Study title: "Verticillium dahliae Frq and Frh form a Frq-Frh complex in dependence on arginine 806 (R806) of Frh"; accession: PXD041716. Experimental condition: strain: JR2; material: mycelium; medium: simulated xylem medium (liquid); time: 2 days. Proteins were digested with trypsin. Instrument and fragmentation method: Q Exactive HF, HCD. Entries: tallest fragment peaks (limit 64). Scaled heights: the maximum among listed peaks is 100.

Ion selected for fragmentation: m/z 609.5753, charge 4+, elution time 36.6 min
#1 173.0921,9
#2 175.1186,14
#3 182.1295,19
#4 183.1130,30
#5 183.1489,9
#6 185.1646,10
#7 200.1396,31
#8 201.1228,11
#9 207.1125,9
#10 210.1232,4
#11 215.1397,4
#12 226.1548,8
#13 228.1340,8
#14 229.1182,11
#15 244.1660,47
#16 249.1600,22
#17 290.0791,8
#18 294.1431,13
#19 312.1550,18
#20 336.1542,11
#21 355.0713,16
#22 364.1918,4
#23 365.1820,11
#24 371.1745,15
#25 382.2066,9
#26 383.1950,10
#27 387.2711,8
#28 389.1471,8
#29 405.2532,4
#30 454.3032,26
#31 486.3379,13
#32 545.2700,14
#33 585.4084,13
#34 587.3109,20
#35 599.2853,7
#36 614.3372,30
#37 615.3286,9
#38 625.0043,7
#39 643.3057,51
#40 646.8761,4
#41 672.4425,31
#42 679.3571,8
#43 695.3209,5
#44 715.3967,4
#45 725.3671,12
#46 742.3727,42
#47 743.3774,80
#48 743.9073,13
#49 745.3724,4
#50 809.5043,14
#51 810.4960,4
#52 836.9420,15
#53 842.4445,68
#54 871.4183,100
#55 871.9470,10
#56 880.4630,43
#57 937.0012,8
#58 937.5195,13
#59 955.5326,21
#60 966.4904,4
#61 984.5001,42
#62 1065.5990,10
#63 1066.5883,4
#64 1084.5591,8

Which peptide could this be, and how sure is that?
* QVTAYISGEGHNIQQHSVVLVR 0.99

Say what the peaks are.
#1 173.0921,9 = unassigned
#2 175.1186,14 = y1
#3 182.1295,19 = unassigned
#4 183.1130,30 = unassigned
#5 183.1489,9 = unassigned
#6 185.1646,10 = unassigned
#7 200.1396,31 = a2
#8 201.1228,11 = unassigned
#9 207.1125,9 = unassigned
#10 210.1232,4 = b2-H2O
#11 215.1397,4 = unassigned
#12 226.1548,8 = unassigned
#13 228.1340,8 = b2
#14 229.1182,11 = unassigned
#15 244.1660,47 = unassigned
#16 249.1600,22 = unassigned
#17 290.0791,8 = unassigned
#18 294.1431,13 = unassigned
#19 312.1550,18 = b3-NH3
#20 336.1542,11 = int. TAY
#21 355.0713,16 = unassigned
#22 364.1918,4 = unassigned
#23 365.1820,11 = unassigned
#24 371.1745,15 = unassigned
#25 382.2066,9 = b4-H2O
#26 383.1950,10 = b4-NH3
#27 387.2711,8 = y3
#28 389.1471,8 = unassigned
#29 405.2532,4 = y7++
#30 454.3032,26 = unassigned
#31 486.3379,13 = y4
#32 545.2700,14 = b5-H2O
#33 585.4084,13 = y5
#34 587.3109,20 = y16+++
#35 599.2853,7 = unassigned
#36 614.3372,30 = unassigned
#37 615.3286,9 = unassigned
#38 625.0043,7 = y17+++
#39 643.3057,51 = unassigned
#40 646.8761,4 = y11++
#41 672.4425,31 = y6
#42 679.3571,8 = y18+++
#43 695.3209,5 = unassigned
#44 715.3967,4 = y12++
#45 725.3671,12 = unassigned
#46 742.3727,42 = unassigned
#47 743.3774,80 = unassigned
#48 743.9073,13 = y13++
#49 745.3724,4 = unassigned
#50 809.5043,14 = y7
#51 810.4960,4 = unassigned
#52 836.9420,15 = y15++
#53 842.4445,68 = unassigned
#54 871.4183,100 = unassigned
#55 871.9470,10 = y16-NH3++
#56 880.4630,43 = y16++
#57 937.0012,8 = y17++
#58 937.5195,13 = unassigned
#59 955.5326,21 = unassigned
#60 966.4904,4 = unassigned
#61 984.5001,42 = unassigned
#62 1065.5990,10 = y9
#63 1066.5883,4 = unassigned
#64 1084.5591,8 = unassigned